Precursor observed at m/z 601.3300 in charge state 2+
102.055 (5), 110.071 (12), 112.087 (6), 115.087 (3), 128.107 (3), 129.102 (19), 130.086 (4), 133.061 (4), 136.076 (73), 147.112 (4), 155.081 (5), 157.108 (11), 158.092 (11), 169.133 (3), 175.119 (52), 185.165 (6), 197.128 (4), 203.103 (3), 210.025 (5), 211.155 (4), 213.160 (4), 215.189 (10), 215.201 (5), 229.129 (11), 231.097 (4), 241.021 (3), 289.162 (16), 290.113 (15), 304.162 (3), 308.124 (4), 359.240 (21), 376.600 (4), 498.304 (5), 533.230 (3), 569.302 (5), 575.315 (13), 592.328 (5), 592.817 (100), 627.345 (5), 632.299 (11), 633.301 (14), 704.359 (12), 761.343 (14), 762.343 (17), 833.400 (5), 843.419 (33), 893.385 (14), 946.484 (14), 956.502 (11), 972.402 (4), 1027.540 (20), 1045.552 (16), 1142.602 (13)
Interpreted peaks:
* 102.055 = immonium E
* 112.087 = immonium R-NH3
* 157.108 = y1-H2O
* 158.092 = y1-NH3
* 175.119 = y1
* 185.165 = internal VL-CO
* 213.160 = internal VL
* 229.129 = y2-NH3
* 359.240 = y3
* 498.304 = b4
* 575.315 = y5
* 592.328 = parent-H2O++
* 592.817 = parent-NH3++
* 627.345 = b5
* 704.359 = y6
* 833.400 = y7
* 843.419 = b7
* 946.484 = y8
* 956.502 = b8
* 1027.540 = b9
* 1045.552 = y9
Top candidate: RVLEESELAR
Posterior probability: 99%
Precursor error: -0.7 ppm
Matched intensity: 54%
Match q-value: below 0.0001
Measured neutral mass: 1200.645 Da
Probable second peptide in the scan: GSYMEVEDNR (2+), giving y2 289.162, b3 308.124, y4 533.230, y5 632.299, y6 761.343

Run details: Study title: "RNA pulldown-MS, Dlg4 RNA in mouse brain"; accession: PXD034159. Sample from Mus musculus. Conditions of this sample: material: brain lysate; extract: RNA pulldown eluate (biotin elution). The digest was prepared with trypsin. Mass spectrometer: Q Exactive HF.